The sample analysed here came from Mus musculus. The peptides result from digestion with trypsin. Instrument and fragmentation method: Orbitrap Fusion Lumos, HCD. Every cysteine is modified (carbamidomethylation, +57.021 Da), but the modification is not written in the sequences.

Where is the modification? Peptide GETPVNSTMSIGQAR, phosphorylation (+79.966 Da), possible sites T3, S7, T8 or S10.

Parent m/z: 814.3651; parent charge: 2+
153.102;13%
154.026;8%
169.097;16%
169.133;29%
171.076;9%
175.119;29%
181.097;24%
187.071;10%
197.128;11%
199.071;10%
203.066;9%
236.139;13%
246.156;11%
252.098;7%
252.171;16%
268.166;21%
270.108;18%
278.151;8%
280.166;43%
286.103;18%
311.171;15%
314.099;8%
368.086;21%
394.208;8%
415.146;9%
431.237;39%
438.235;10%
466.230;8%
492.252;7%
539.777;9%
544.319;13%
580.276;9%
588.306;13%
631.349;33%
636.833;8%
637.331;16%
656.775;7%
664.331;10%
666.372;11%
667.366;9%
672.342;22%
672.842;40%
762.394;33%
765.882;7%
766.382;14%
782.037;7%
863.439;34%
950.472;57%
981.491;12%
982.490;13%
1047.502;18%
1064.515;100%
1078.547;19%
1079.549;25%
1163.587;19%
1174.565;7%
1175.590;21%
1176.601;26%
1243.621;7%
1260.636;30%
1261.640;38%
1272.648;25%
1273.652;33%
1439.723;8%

The evidence from y9 at 950.472, y10 at 1064.515 and y12 at 1260.636 fits T3 and not S7. Take y8 at 863.439, y9 at 950.472 and y10 at 1064.515: this evidence fits T3 and not T8. Checked against y8 at 863.439, y9 at 950.472 and y10 at 1064.515: T3 fits, no fit for S10. The modification sits at T3, so the peptide is GET(+79.97)PVNSTMSIGQAR.

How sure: high
Annotation: PV-CO internal 169.133; y1 175.119; b2 187.071; PV internal 197.128; y2 246.156; b3-H3PO4 270.108; PVN internal 311.171; b3 368.086; y4 431.237; b5-H3PO4 466.230; y5 544.319; b6-H3PO4 580.276; y6 631.349; y13-H3PO4^2 672.342; y7 762.394; y8 863.439; y9 950.472; y10 1064.515; y11 1163.587; y12-NH3 1243.621; y12 1260.636; y12+i 1261.640